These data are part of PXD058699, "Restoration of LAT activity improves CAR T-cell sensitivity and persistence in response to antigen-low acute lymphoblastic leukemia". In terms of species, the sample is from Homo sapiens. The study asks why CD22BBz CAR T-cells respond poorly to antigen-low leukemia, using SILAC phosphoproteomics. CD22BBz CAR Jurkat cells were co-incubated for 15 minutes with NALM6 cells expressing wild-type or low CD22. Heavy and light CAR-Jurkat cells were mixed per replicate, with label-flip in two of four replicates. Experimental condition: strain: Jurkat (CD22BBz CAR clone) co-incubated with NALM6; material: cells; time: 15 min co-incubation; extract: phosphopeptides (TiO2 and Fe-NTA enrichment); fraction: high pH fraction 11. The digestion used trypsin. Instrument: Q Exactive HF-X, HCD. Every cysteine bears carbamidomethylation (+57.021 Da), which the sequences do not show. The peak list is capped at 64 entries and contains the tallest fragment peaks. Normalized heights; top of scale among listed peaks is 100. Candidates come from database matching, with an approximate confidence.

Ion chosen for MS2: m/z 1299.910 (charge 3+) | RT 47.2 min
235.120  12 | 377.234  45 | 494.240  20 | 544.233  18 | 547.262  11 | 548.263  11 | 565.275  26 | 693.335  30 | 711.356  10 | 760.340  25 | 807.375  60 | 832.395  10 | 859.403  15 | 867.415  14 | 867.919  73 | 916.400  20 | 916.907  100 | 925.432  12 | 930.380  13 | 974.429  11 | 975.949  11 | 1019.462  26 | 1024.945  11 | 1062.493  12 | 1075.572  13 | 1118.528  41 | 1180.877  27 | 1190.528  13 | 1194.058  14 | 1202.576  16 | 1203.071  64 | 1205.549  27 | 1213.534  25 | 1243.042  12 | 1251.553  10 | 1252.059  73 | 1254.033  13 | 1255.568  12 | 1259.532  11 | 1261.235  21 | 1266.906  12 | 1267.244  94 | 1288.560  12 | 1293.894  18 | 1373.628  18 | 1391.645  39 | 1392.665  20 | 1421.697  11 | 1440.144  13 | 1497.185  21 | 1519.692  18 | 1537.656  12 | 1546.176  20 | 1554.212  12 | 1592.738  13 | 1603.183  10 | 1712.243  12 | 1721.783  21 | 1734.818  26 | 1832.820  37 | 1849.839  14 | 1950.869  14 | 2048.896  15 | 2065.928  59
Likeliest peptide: TSAPHAQNPDVSSVSNEQTDPTDAEQEK[Label:2H(4)]EQES[Phospho]PEK[Label:2H(4)]
Conf.: almost certain
Chemical formula: C154H234[2H]8N45O71P | Share of listed intensity explained: 76% | Cleavages seen: 19 of 34 | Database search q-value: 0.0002 | Protein match: Zinc finger protein 236 (ZNF236, Q9UL36) | Order taken from the database: T1-A3, P4-H5, P9-D10, S13-V14, S15-N16, P21-D23, A24-E27, E29-E31, P33-K35
Peak identities: y15(2+) 916.907, prec-H3PO4(3+) 1267.244, y15-H3PO4(2+) 867.919, b8 807.375, b20 2065.928, y3 377.234, b11 1118.528, b14 1391.645, y15 1832.820, b7 693.335, b12 1205.549, b6 565.275, y15-H3PO4 1734.818, b10 1019.462, y32(3+) 1213.534, y12(2+) 760.340, y27-H3PO4(2+) 1497.185, b17 1721.783, b18-H2O(2+) 916.400, y27(2+) 1546.176, b5 494.240, y4 544.233, y12 1519.692, b14-H2O 1373.628, prec-H2O(3+) 1293.894, y17 2048.896, b18 1849.839, b19 1950.869, y25(2+) 1440.144, y21(2+) 1254.033, b16 1592.738, y7 930.380, b18(2+) 925.432, y28-H3PO4(2+) 1554.212, int PH 235.120, b32-H3PO4(2+) 1712.243, y8 1062.493, y27-NH3(2+) 1537.656, y16(2+) 974.429, b19(2+) 975.949, int PHAQN 548.263, y17(2+) 1024.945, y12-H3PO4 1421.697, b6-H2O 547.262, y12-H3PO4(2+) 711.356, y28(2+) 1603.183, y7-H3PO4 832.395